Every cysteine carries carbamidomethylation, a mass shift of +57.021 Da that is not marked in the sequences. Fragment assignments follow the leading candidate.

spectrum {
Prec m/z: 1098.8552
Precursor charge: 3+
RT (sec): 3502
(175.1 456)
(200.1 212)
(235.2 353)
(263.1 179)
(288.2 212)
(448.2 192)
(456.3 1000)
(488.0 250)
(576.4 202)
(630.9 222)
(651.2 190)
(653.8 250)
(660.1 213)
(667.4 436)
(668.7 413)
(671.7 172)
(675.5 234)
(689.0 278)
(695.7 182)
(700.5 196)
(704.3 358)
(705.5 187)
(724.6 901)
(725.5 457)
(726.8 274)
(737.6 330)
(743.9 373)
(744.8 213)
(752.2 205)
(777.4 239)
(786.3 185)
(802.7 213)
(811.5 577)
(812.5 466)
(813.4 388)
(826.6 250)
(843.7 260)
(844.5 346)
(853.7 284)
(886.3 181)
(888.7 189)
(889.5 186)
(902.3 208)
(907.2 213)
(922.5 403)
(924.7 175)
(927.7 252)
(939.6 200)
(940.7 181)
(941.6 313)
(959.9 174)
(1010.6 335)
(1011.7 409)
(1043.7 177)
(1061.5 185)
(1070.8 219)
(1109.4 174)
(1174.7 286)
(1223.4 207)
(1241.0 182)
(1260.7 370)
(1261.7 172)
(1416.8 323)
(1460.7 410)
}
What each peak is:
ion	m/z
y1	175.1
y2	288.2
y4	456.3
y6	667.4
y7	724.6
y8	811.5
y9	939.6
y10	1010.6
y12	1260.7
y12++	630.9
y25+++	907.2
y28+++	1011.7
b2	263.1
b4	448.2
b5	576.4
b6	704.3
b19++	1061.5
a2	235.2
b6 iso1	705.5
y7 iso1	725.5
y12 iso1	1261.7
Shortlist:
#1 VYGQQQVMAHQMSISM[Oxidation]AQSYAQSGPNPALR (65%)
#2 VYGQQQVMAHQM[Oxidation]SISMAQSYAQSGPNPALR (20%)
#3 VYGQQQVM[Oxidation]AHQMSISMAQSYAQSGPNPALR (15%)
The peaks do not settle the modification site.
Protein match: DUF305 domain-containing protein (BK022_10350, A0A1S1P4X6)
Protein positions: 183-212
Observed mass: 3293.544 Da

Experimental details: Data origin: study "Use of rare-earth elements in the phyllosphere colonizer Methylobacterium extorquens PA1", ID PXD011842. In terms of species, the sample is from Methylorubrum extorquens PA1. Sample conditions: strain: PA1; material: bacterial cells; setting: in planta (Arabidopsis thaliana phyllosphere). For digestion, trypsin was used. Instrument = Orbitrap Fusion; fragmentation = HCD. Expect fragment mass errors of up to 0.5 m/z.